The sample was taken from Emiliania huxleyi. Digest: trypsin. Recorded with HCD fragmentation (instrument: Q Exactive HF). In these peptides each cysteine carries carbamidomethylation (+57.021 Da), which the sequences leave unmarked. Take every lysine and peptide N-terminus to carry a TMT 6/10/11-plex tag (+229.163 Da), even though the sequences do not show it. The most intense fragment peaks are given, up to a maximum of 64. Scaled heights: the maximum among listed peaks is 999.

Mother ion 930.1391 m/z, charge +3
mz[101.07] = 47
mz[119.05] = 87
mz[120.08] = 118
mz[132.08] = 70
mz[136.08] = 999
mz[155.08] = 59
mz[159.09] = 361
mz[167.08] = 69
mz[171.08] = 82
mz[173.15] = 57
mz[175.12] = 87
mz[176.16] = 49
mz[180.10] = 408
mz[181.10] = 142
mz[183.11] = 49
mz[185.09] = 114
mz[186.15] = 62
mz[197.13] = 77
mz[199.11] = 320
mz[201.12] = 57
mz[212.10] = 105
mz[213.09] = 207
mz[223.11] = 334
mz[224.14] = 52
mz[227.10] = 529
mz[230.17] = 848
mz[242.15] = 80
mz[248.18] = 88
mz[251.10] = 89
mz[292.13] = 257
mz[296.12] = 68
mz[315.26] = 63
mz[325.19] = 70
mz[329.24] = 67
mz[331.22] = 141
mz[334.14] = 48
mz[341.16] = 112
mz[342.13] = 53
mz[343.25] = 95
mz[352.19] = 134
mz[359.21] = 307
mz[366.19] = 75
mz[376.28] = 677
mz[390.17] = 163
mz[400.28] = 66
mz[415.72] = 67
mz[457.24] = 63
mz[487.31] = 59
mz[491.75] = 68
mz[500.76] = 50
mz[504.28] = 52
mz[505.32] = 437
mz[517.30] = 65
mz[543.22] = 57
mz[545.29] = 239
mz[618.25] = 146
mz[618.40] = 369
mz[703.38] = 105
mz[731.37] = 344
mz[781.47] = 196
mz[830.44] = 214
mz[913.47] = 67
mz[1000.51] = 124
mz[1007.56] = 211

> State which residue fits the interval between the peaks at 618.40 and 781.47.
The gap is 163.07, which matches tyrosine (Y), residue mass 163.06.

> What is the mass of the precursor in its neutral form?
Subtract 1.00728 from the m/z and multiply the result by 3: 2787.395 Da.

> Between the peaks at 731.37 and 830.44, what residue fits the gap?
The gap equals 99.07 and corresponds to valine (V), which has a residue mass of 99.07.

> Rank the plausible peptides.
{"EWWVTSYQLM[Oxidation]PDPEYLEK": "99%"}

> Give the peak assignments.
* 101.07 = imm Q
* 136.08 = imm Y
* 159.09 = imm W
* 183.11 = int(VT-H2O)
* 185.09 = int(PD-CO)
* 199.11 = int(PE-CO)
* 201.12 = int(VT)
* 213.09 = int(PD)
* 223.11 = int(SY-CO)
* 227.10 = int(PE)
* 230.17 = intact tag
* 242.15 = int(QL)
* 251.10 = int(SY)
* 292.13 = int(YQ)
* 331.22 = a1
* 342.13 = int(DPE)
* 359.21 = b1
* 376.28 = y1
* 390.17 = int(PEY)
* 487.31 = y2-H2O
* 504.28 = y6^2+
* 505.32 = y2
* 517.30 = a2
* 545.29 = b2
* 618.40 = y3
* 703.38 = a3
* 731.37 = b3
* 781.47 = y4
* 830.44 = b4
* 913.47 = b5-H2O
* 1000.51 = b6-H2O
* 1007.56 = y6

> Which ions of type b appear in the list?
b1, b2, b3 and b4.